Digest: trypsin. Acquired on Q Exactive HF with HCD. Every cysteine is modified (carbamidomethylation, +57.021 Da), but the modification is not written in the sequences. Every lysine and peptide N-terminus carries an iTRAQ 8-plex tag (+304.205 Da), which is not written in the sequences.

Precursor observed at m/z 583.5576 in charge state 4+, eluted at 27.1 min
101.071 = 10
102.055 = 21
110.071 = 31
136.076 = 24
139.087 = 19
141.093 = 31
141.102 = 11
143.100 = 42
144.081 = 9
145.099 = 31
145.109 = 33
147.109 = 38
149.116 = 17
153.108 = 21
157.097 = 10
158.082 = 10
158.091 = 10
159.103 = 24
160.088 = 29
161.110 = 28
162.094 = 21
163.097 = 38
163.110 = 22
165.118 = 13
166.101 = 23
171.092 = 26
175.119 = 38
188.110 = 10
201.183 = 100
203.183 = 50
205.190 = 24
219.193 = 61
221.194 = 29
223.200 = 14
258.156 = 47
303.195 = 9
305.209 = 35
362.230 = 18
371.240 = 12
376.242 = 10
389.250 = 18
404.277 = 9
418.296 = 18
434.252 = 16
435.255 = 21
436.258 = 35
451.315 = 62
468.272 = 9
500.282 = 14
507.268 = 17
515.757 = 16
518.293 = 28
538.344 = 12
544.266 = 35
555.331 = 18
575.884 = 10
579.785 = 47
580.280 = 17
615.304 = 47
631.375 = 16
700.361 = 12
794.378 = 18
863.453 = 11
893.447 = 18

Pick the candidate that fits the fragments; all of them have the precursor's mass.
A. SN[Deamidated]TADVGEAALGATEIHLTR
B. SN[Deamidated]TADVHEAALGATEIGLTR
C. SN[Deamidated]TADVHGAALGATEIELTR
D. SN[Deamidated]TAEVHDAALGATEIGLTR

Best fit: C

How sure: very strong, 98%
Fragment annotation: imm(E) at 102.055, imm(H) at 110.071, y1-NH3+ at 158.091, y1+ at 175.119, y2-H2O+ at 258.156, cleaved tag at 305.209, y3-H2O+ at 371.240, y3+ at 389.250, y4-H2O+ at 500.282, b2+ at 507.268, b7++ at 515.757, y4+ at 518.293, b8++ at 544.266, b9++ at 579.785, b10++ at 615.304, y5+ at 631.375, b12++ at 700.361, b5+ at 794.378, b6+ at 893.447